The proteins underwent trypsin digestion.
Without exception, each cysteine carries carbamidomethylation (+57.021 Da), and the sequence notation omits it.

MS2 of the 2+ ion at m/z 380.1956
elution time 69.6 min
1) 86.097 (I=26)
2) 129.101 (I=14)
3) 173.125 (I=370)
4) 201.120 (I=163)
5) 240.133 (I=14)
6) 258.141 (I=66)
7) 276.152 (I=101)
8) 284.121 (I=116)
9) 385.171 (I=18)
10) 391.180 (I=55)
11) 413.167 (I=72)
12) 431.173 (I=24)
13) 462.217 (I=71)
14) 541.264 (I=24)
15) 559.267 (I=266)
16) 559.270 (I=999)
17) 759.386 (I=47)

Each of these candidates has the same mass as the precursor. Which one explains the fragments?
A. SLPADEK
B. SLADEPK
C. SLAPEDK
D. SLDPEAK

Choice A (SLPADEK).

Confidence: confident
Marked peaks: {"276.15": "y2", "391.18": "y3", "462.22": "y4", "559.27": "y5", "201.12": "b2", "129.10": "y1-H2O", "258.14": "y2-H2O", "541.26": "y5-H2O", "173.13": "a2", "759.39": "precursor", "284.12": "internal PAD", "413.17": "internal PADE", "86.10": "immonium L/I"}